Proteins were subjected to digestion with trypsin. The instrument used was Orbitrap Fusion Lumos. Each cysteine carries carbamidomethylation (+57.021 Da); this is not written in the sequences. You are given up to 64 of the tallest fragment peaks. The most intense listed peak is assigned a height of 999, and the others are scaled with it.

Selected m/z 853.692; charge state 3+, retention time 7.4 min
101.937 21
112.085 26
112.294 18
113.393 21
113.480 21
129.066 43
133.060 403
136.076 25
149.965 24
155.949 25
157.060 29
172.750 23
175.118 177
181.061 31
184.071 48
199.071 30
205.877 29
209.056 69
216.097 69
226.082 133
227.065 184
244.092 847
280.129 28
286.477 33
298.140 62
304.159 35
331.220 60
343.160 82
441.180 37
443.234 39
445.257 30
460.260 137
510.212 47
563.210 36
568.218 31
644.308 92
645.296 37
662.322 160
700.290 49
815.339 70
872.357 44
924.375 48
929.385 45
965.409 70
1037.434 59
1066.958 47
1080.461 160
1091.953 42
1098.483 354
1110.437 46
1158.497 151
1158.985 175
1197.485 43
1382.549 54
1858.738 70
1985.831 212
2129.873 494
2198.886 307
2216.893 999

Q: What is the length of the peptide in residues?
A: The peptide is 23 residues long.

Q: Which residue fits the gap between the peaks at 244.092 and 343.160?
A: The interval measures 99.068 and matches valine (V), residue mass 99.068.

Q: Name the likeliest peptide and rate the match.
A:
  DQVSGSGANNTEWDTGYDSDERR - 99%

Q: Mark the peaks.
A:
| m/z | ion |
|---|---|
| 2216.89 | y20 |
| 244.09 | b2 |
| 2129.87 | y19 |
| 1098.48 | y9 |
| 2198.89 | y20-H2O |
| 1985.83 | y17 |
| 227.07 | b2-NH3 |
| 175.12 | y1 |
| 1080.46 | y9-H2O |
| 662.32 | y5 |
| 1158.50 | y21++ |
| 460.26 | y3 |
| 226.08 | b2-H2O |
| 644.31 | y5-H2O |
| 343.16 | b3 |
| 815.34 | y13++ |
| 216.10 | a2 |
| 331.22 | y2 |
| 1382.55 | y11-NH3 |
| 700.29 | y11++ |
| 929.39 | y15++ |
| 872.36 | y14++ |
| 129.07 | internal GA |
| 443.23 | y3-NH3 |
| 645.30 | y5-NH3 |
| 112.09 | immonium R-NH3 |
| 136.08 | immonium Y |

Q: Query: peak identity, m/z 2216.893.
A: Ion: y20. m/z: 2216.893. Corresponds to the last 20 residues (SGSGANNTEWDTGYDSDERR), charge 1+.

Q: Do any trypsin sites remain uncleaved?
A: Total missed: 1 (after R22).

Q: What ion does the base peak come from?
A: The peak at m/z 2216.893 is the ion y20, which here means the last 20 residues (SGSGANNTEWDTGYDSDERR), charge 1+.